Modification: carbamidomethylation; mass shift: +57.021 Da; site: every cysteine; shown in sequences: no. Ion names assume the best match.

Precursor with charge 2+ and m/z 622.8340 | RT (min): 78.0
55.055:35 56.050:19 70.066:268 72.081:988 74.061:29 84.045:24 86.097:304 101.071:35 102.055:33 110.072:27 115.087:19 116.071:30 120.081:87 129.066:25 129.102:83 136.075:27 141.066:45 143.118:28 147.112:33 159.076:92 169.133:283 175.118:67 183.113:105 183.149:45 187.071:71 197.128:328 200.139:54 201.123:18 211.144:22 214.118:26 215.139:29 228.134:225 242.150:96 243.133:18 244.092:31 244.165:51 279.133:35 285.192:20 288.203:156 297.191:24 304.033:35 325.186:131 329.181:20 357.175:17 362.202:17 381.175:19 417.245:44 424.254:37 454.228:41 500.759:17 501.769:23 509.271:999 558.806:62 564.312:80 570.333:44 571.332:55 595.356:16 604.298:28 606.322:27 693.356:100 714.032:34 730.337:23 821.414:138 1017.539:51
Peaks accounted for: 175.118 (y1+) | 288.203 (y2+) | 417.245 (y3+) | 564.312 (y4+) | 693.356 (y5+) | 821.414 (y6+) | 1017.539 (y8+) | 509.271 (y8++) | 558.806 (y9++) | 129.066 (b2+) | 228.134 (b3+) | 325.186 (b4+) | 424.254 (b5+) | 500.759 (y8-NH3++) | 101.071 (a2+) | 200.139 (a3+) | 297.191 (a4+) | 169.133 (internal-VP-CO) | 197.128 (internal-VP) | 215.139 (internal-EI-CO) | 243.133 (internal-EI) | 357.175 (internal-VQE) | 454.228 (internal-PVQE) | 730.337 (internal-PVQEFE) | 70.066 (imm. P) | 72.081 (imm. V) | 84.045 (imm. E-H2O) | 86.097 (imm. L/I) | 102.055 (imm. E) | 120.081 (imm. F)
Interpretation: AGVPVQEFEIR, firm
Monoisotopic mass: 1243.6561 Da
Matched intensity: 78%
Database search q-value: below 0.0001
Measured neutral mass: 1243.653 Da
Residues whose order the peaks leave open: A1-G2

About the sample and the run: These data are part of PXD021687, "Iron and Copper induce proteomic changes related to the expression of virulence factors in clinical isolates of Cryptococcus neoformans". The specimen is from Cryptococcus neoformans VNI. Sample conditions: strain: clinical isolate 2807 (VNI); material: cytoplasmic protein extract of yeast cells; medium: minimal medium. The peptides result from digestion with trypsin. Acquired on Q Exactive HF.